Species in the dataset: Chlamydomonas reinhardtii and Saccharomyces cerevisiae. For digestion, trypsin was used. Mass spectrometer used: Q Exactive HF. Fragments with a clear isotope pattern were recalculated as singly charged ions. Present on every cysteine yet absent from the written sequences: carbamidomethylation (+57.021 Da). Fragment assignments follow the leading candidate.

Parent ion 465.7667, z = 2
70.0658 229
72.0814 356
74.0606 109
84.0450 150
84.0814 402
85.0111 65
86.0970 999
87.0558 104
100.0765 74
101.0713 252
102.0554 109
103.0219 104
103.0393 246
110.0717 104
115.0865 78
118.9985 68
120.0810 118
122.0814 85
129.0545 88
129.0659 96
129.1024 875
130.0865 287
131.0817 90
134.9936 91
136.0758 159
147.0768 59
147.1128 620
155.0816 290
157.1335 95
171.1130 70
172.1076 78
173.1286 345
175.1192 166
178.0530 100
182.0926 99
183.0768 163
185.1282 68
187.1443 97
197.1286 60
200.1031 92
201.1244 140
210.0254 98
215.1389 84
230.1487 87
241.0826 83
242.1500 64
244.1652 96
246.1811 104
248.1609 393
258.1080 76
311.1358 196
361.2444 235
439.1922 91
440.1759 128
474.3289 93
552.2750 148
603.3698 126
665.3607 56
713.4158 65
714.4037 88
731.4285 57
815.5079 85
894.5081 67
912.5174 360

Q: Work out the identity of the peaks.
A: 86.0970 is immonium L/I; 129.1024 is y1-H2O; 147.1128 is y1; 84.0814 is immonium K-NH3; 248.1609 is y2; 130.0865 is y1-NH3; 101.0713 is a1; 361.2444 is y3; 311.1358 is b3-NH3; 183.0768 is b2-NH3; 84.0450 is immonium E-H2O; 552.2750 is b5-H2O; 440.1759 is b4-NH3; 603.3698 is y5; 102.0554 is immonium E; 74.0606 is immonium T; 182.0926 is b2-H2O; 187.1443 is int. LT-CO; 474.3289 is y4; 200.1031 is b2; 439.1922 is b4-H2O; 714.4037 is y6-NH3; 230.1487 is y2-H2O; 215.1389 is int. LT; 172.1076 is a2; 258.1080 is int. QE; 713.4158 is y6-H2O; 197.1286 is int. LT-H2O; 731.4285 is y6; 665.3607 is b6-H2O

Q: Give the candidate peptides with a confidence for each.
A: QAQEILTK, near certain, 99%

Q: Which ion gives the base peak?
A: The peak at m/z 86.0970 comes from immonium L/I, that is, the immonium ion of leucine or isoleucine.

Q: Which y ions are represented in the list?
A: y1, y2, y3, y4, y5 and y6.